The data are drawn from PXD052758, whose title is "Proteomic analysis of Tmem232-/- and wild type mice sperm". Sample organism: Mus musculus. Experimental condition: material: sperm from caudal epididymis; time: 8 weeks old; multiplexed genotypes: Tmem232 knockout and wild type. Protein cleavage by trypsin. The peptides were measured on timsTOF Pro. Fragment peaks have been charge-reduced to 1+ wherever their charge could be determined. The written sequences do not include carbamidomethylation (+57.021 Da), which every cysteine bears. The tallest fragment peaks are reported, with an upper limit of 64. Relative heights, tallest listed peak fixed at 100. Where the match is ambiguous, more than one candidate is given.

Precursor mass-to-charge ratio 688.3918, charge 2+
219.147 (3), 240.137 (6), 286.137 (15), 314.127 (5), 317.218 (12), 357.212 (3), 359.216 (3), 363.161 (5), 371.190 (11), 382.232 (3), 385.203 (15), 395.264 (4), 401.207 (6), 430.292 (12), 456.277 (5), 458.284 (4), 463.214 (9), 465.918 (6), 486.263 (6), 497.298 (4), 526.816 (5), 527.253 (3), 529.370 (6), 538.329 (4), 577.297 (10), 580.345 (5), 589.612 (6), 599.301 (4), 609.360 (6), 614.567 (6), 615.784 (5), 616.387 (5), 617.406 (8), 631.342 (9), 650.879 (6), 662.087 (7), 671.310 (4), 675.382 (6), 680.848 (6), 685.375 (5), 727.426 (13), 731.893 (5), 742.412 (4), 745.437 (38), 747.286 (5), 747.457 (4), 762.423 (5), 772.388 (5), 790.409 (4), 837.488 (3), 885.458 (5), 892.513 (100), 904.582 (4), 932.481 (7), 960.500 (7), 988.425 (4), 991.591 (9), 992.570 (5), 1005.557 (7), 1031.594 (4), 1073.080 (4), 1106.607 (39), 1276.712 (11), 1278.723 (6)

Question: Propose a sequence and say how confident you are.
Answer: VGLDVFESVLLGK, secure

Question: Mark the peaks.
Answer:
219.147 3 unknown
240.137 6 unknown
286.137 15 internal-GLD
314.127 5 unknown
317.218 12 y3
357.212 3 a4
359.216 3 unknown
363.161 5 unknown
371.190 11 unknown
382.232 3 unknown
385.203 15 b4
395.264 4 unknown
401.207 6 unknown
430.292 12 unknown
456.277 5 unknown
458.284 4 unknown
463.214 9 unknown
465.918 6 unknown
486.263 6 unknown
497.298 4 unknown
526.816 5 unknown
527.253 3 unknown
529.370 6 y5
538.329 4 unknown
577.297 10 unknown
580.345 5 unknown
589.612 6 unknown
599.301 4 unknown
609.360 6 unknown
614.567 6 unknown
615.784 5 unknown
616.387 5 unknown
617.406 8 unknown
631.342 9 b6
650.879 6 unknown
662.087 7 unknown
671.310 4 unknown
675.382 6 unknown
680.848 6 unknown
685.375 5 unknown
727.426 13 y7-H2O
731.893 5 unknown
742.412 4 unknown
745.437 38 y7
747.286 5 unknown
747.457 4 unknown
762.423 5 unknown
772.388 5 unknown
790.409 4 unknown
837.488 3 unknown
885.458 5 unknown
892.513 100 y8
904.582 4 unknown
932.481 7 unknown
960.500 7 unknown
988.425 4 unknown
991.591 9 y9
992.570 5 unknown
1005.557 7 unknown
1031.594 4 unknown
1073.080 4 unknown
1106.607 39 y10
1276.712 11 y12
1278.723 6 unknown